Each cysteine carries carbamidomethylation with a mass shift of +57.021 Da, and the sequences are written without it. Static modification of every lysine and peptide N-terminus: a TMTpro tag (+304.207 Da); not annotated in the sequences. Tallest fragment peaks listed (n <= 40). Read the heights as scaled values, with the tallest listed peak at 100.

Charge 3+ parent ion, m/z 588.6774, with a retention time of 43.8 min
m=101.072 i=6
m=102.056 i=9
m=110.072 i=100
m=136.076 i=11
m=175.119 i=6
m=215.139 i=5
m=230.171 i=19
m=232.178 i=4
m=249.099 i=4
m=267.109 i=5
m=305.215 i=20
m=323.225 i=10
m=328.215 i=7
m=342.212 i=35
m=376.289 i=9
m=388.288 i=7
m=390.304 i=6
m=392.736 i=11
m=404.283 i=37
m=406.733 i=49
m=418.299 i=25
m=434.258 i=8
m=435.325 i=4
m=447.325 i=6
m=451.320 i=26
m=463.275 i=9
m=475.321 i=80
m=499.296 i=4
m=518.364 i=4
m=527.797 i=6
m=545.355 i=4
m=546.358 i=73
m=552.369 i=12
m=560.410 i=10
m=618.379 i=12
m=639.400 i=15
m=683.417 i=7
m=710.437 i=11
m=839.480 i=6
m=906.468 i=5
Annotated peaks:
451.320	y1
552.369	y2
639.400	y3
710.437	y4
839.480	y5
418.299	b1
546.358	b2
683.417	b3
342.212	b3^2
406.733	b4^2
463.275	b5^2
527.797	b6^2
390.304	a1
518.364	a2
249.099	int(HE-H2O)
267.109	int(HE)
101.072	immonium Q
102.056	immonium E
110.072	immonium H
305.215	tag ion
Putative IDs:
- IQHELEASTK (99%)
Modified residues: only the fixed ones | Calculated monoisotopic mass: 1763.0074 Da | Mass error: +1.7 ppm | Bond coverage: 9 of 9 | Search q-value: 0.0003 | Measured neutral mass: 1763.010 Da

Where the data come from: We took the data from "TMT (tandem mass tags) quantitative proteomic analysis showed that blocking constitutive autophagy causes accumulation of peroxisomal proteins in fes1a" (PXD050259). The sample was obtained from Arabidopsis thaliana. Conditions of this sample: material: seedlings; medium: MS solid medium. Enzyme used for proteolysis: trypsin. Mass spectrometer: Q Exactive HF. Fragmentation method: HCD.